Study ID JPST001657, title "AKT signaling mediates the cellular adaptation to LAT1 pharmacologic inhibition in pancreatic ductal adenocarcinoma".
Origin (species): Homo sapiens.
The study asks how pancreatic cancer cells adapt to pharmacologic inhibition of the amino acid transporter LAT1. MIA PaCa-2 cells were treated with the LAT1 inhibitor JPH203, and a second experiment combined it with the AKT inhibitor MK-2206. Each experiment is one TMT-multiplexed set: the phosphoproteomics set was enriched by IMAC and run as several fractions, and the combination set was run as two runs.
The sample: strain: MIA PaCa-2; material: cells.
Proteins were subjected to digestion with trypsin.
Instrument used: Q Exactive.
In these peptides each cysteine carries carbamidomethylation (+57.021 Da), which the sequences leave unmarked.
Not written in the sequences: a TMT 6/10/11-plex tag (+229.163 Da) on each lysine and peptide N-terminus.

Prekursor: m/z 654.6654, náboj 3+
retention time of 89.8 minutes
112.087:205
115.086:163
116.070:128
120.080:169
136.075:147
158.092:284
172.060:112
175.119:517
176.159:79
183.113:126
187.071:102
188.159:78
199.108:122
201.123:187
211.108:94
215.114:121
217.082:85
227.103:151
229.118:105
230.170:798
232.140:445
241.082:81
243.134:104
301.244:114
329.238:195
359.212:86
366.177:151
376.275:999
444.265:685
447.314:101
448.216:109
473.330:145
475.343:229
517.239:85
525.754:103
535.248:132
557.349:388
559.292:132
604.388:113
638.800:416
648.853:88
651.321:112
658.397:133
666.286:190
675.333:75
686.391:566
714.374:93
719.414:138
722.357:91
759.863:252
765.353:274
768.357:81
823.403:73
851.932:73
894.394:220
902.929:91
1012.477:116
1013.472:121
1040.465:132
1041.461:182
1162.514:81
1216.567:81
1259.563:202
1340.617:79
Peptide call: VDLEPEREVMSSEGR
Confidence: 99%
Calculated mass: 1960.9727 Da
Mass error: +0.9 ppm
Intensity explained: 62%
Bond coverage: 12 of 14
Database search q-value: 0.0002
From protein: Ras-related protein Rap-2c (RAP2C, Q9Y3L5)
Protein's organism: Homo sapiens
Order not fixed by the main ion series: P5-E6, S12-E13
Assignments: 112.087 immonium R-NH3, 158.092 y1-NH3, 175.119 y1, 187.071 internal-EG, 199.108 internal-EP-CO, 201.123 internal-DL-CO, 215.114 y2-NH3, 217.082 internal-SE, 227.103 internal-EP, 229.118 internal-DL, 230.170 whole tag, 232.140 y2, 243.134 internal-LE, 301.244 a1, 329.238 b1, 444.265 b2, 448.216 y4, 517.239 y5-H2O, 525.754 y9++, 535.248 y5, 557.349 b3, 638.800 y11++, 648.853 b9++, 658.397 a4, 666.286 y6, 686.391 b4, 714.374 b10++, 759.863 y13++, 765.353 y7, 894.394 y8, 1162.514 y10-NH3, 1259.563 y11-NH3